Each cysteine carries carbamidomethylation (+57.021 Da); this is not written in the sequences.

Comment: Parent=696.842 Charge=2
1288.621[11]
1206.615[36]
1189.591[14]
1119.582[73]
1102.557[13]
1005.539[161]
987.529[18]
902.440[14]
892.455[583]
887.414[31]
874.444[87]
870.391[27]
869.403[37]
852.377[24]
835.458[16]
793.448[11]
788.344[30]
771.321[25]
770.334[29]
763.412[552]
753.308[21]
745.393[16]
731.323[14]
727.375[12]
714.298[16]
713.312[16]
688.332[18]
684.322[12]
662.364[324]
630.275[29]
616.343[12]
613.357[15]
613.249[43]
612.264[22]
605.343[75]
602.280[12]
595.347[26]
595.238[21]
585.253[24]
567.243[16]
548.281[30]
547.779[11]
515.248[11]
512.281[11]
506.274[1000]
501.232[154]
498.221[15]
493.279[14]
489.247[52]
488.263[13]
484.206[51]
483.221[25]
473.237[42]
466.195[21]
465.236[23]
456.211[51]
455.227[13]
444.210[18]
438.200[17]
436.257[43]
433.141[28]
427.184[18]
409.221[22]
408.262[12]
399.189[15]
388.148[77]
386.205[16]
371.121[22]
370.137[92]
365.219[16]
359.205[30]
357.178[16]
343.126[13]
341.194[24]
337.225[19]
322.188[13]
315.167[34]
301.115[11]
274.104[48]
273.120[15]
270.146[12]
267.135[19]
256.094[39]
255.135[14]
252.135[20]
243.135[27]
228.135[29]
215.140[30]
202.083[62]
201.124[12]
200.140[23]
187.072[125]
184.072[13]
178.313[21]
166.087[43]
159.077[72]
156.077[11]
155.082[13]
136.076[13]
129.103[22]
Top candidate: DASNLETGVPSRF
Chance of being right: 99%
Mods: none | Chemical formula: C59H93N17O22 | Source protein: Immunoglobulin kappa variable 1-33 (IGKV1-33, P01594) | Position in protein: 72-84 | Species: Homo sapiens | Stretches of unproven order: D1-A2
Fragment ions:
a2 159.077
y1 166.087
int(SN-H2O) 184.072
b2 187.072
int(NL-CO) 200.140
int(SN) 202.083
int(LE-CO) 215.140
int(NL) 228.135
int(LE) 243.135
b3-H2O 256.094
int(ASN) 273.120
b3 274.104
int(SNL) 315.167
y2 322.188
int(PSR) 341.194
int(NLE) 357.178
b4-H2O 370.137
b4-NH3 371.121
int(ASNL) 386.205
b4 388.148
y3 409.221
int(SNLE) 444.210
a5 473.237
b5-H2O 483.221
b5-NH3 484.206
y4-H2O 488.263
y4-NH3 489.247
b5 501.232
y4 506.274
a6 602.280
y5 605.343
b6-H2O 612.264
b6-NH3 613.249
b6 630.275
y6 662.364
parent-NH3++ 688.332
b7-H2O 713.312
b7-NH3 714.298
b7 731.323
y7 763.412
b8-H2O 770.334
b8-NH3 771.321
b8 788.344
b9-H2O 869.403
b9-NH3 870.391
y8-H2O 874.444
b9 887.414
y8 892.455
y9-H2O 987.529
y9 1005.539
y10-NH3 1102.557
y10 1119.582
y11-NH3 1189.591
y11 1206.615

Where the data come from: Organism of origin: Homo sapiens. Sample conditions: method: Orbitrap Fusion Lumos, chymotrypsin digest, EThcD. Enzyme used for proteolysis: chymotrypsin. Frag. method: HCD.